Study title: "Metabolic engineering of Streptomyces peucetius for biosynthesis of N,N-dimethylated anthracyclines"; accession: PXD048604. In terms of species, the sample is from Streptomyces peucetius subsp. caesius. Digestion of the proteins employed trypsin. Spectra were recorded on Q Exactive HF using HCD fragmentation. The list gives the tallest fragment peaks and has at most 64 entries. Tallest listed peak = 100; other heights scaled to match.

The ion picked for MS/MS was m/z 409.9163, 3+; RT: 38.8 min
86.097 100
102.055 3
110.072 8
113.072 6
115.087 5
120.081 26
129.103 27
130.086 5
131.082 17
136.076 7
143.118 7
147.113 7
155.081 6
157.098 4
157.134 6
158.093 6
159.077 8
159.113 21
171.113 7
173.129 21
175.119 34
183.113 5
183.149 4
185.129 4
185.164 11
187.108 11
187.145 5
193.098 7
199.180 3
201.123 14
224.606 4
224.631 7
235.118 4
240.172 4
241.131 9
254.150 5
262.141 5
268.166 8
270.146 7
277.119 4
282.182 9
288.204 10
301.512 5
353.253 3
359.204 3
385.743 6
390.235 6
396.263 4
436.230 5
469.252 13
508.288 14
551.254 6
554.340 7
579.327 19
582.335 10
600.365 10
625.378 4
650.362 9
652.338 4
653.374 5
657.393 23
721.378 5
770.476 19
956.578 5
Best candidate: ASLSVIGPLKDK - 0.99
Modifications: none; Theoretical neutral mass: 1226.7234 Da
Annotated peaks:
- 86.097: immonium L/I
- 129.103: y1-H2O
- 130.086: y1-NH3
- 131.082: a2
- 147.113: y1
- 159.077: b2
- 187.108: y3-NH3(2+)
- 254.150: b3-H2O
- 262.141: y2
- 268.166: internal-IGP
- 385.743: y7(2+)
- 390.235: y3
- 396.263: internal-GPLK
- 657.393: y6
- 770.476: y7
- 956.578: y9